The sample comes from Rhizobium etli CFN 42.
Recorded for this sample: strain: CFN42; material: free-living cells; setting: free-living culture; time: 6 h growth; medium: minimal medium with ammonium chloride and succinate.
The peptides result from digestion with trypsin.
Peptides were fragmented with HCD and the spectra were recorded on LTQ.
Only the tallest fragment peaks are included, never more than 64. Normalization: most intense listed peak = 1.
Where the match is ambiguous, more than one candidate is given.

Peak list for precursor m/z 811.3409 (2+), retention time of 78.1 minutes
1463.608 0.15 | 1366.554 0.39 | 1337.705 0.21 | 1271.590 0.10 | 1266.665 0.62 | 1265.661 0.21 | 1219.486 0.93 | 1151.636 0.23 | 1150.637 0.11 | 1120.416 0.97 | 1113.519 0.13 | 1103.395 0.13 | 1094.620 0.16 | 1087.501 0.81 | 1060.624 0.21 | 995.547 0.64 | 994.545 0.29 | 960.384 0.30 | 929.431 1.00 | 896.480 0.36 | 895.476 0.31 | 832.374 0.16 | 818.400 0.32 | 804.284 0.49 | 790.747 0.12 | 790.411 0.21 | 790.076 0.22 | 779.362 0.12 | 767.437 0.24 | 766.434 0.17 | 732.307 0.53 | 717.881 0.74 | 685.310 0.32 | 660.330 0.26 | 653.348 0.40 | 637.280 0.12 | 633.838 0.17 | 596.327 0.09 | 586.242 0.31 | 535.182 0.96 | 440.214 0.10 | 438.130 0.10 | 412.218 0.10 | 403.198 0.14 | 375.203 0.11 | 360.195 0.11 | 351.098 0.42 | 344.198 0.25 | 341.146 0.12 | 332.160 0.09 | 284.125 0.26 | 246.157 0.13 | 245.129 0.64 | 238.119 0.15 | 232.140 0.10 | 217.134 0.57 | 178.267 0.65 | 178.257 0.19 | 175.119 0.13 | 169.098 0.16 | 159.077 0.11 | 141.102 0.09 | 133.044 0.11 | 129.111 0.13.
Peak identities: immonium C(cam) = 133.044, b2 = 159.077, b3-18 = 238.119, int SPF = 332.160, int PFV = 344.198, y3 = 351.098, a4 = 375.203, b4 = 403.198, y4 = 438.130, y5 = 535.182, int PFVC(+57.02)R = 660.330, y13^2 = 732.307, y8 = 804.284, b7 = 818.400, y9 = 960.384, b10 = 1087.501, y10-17 = 1103.395, y10 = 1120.416, y11 = 1219.486, b12 = 1271.590, y12 = 1366.554, y13 = 1463.608
Peptide matches: {"ASPFVC(+57.02)RPGDPSC(+57.02)GD": "secure"}
Calculated mass: 1620.6661 Da
Bond coverage: 9 of 14
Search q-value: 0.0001
Source protein: Hypothetical conserved protein (RHE_CH00147, Q2KDW4)
Neutral mass: 1620.667 Da
Order taken from the database: A1-S2, P8-D10, C13-D15